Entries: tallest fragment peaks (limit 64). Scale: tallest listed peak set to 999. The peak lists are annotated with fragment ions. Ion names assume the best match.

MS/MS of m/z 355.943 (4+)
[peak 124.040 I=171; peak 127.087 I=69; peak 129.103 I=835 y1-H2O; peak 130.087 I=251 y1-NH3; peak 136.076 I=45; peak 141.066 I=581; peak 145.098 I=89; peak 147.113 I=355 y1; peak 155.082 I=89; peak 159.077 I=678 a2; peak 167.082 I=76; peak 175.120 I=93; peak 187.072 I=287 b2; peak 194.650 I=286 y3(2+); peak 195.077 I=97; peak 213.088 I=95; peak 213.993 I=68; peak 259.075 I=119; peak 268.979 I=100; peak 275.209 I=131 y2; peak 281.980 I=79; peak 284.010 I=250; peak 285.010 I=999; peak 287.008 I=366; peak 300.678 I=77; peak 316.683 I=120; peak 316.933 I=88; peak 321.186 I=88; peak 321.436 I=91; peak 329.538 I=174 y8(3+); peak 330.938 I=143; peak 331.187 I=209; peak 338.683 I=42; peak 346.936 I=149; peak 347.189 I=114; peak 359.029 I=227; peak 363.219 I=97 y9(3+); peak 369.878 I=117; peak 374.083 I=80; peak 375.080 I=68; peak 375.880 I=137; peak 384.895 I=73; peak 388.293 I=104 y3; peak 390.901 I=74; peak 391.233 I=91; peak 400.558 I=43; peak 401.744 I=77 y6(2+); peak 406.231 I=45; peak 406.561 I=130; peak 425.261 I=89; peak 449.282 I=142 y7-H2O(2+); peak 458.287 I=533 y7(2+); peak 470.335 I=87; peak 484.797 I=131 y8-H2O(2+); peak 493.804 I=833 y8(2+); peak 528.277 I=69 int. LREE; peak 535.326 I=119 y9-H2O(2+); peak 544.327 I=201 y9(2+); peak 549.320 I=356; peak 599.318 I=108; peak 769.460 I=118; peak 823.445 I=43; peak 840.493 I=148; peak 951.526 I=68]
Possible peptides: {"GEM[Oxidation]TALREELKK": "almost certain"}
Elemental formula: C59H105N17O21S
Calculated mass: 1419.7392 Da
Explained intensity: 45%
From protein: Cytoplasmic dynein 1 heavy chain 1 (DYNC1H1, Q14204)
Location: 2173-2184
Taxon: Homo sapiens
Order taken from the database: G1-E2, R7-E9

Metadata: organism=Homo sapiens. For digestion, trypsin was used. Frag. method: HCD.